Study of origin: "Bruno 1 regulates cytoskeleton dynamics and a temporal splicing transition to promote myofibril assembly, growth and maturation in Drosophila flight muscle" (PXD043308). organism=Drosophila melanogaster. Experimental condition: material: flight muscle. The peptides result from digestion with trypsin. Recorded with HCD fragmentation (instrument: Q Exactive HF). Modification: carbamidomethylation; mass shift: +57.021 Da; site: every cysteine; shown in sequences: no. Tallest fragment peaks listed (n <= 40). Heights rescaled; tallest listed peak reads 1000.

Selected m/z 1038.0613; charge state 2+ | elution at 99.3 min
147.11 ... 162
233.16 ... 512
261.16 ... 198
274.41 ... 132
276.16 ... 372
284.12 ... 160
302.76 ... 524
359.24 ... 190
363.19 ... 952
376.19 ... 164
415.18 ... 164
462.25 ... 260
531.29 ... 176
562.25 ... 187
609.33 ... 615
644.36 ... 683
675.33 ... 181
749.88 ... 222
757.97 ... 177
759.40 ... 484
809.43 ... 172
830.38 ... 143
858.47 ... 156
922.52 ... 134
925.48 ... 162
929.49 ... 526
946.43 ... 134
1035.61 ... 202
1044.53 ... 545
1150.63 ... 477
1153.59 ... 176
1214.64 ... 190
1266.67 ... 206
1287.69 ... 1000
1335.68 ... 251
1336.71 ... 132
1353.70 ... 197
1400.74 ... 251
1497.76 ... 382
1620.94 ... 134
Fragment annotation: 147.11 = y1, 233.16 = a2, 261.16 = b2, 276.16 = y2, 363.19 = y3, 462.25 = y4, 562.25 = b5, 609.33 = y5, 675.33 = b6, 809.43 = y7, 922.52 = y8, 925.48 = b8, 1035.61 = y9, 1150.63 = y10, 1153.59 = b10, 1266.67 = b11, 1287.69 = y11, 1335.68 = b12-H2O, 1353.70 = b12
Candidates:
1. FLEGDLIHDLLSIFVSEK | 0.99
Modified residues: none
Theoretical neutral mass: 2074.0987 Da
Precursor mass error: +4.5 ppm
Explained intensity: 53%
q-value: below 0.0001
From protein: Eukaryotic translation initiation factor 3 subunit M (eIF3m, Q7JVI3)
Protein's organism: Drosophila melanogaster
Measured neutral mass: 2074.108 Da
Stretches of unproven order: F1-L2, E3-D5